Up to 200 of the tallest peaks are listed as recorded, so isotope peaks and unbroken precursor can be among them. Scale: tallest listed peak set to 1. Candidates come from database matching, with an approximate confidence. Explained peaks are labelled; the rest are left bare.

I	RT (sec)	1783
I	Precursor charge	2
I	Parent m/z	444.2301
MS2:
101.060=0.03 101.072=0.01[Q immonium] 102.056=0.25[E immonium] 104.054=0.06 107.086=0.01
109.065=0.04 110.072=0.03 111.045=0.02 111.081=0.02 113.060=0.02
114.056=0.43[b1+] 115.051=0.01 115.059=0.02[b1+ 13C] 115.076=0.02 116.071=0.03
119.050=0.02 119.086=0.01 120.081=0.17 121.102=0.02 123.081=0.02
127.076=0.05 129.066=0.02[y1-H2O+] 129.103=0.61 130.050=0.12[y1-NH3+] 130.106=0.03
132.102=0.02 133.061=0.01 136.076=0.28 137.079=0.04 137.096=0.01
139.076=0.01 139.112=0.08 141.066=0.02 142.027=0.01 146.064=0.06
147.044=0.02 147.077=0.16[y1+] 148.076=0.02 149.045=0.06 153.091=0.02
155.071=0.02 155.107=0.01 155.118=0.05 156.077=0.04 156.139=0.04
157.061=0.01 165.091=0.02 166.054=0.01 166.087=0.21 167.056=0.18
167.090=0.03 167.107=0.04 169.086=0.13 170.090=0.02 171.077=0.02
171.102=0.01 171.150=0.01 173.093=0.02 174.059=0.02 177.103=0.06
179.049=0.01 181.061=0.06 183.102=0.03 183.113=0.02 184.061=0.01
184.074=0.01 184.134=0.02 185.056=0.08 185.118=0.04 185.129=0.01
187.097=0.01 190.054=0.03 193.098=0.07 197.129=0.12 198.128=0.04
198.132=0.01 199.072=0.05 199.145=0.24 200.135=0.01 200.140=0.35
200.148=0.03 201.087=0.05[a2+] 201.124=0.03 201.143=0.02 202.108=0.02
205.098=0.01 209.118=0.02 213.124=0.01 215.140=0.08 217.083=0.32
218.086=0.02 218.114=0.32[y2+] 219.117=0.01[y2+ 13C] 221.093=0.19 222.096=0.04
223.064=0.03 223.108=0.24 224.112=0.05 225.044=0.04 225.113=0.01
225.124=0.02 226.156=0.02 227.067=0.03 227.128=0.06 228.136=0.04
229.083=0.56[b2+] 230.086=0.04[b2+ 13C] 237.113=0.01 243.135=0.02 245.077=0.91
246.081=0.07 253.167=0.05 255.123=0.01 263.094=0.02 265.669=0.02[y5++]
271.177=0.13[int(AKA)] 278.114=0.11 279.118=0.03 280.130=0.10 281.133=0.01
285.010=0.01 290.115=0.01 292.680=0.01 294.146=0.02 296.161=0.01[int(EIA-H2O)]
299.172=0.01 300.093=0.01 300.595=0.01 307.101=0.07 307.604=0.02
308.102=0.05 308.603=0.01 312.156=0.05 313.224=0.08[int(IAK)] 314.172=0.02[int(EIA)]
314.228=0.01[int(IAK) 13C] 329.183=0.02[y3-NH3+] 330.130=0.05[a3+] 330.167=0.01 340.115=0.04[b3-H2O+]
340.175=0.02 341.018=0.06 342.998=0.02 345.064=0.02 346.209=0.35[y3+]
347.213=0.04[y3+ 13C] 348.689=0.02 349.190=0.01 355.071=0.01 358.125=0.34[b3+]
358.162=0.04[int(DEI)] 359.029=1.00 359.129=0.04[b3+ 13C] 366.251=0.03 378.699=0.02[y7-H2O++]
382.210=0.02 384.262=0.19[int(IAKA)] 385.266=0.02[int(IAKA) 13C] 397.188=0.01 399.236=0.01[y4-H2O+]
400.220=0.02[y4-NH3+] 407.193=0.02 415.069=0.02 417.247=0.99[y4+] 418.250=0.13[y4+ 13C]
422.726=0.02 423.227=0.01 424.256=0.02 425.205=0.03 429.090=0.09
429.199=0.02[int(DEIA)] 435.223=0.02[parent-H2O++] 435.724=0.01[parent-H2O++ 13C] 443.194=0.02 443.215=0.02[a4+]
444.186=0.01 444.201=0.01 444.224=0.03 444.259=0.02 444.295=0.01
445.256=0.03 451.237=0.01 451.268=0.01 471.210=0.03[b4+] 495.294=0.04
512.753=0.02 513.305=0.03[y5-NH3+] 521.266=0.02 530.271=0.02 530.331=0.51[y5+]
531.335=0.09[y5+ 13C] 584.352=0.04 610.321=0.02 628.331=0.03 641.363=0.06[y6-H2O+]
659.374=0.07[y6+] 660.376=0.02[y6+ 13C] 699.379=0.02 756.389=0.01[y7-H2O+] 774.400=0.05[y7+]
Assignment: [Acetyl]-ADEIAKAQ (99%)
Modified residues: acetylation on the N-terminus | Chemical formula: C37H62N10O15 | Explained intensity: 38% | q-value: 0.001 | From protein: Adenosine 5'-monophosphoramidase HINT1 (Hint1, P70349) | Observed mass: 886.446 Da

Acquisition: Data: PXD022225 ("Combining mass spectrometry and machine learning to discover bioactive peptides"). This one is from Mus musculus. The sample: material: brain; strain: C57BL/KS; genotype: Lepr db/+; health: lean control; time: age 15 weeks. Protease digestion: not performed. Ions fragmented via HCD.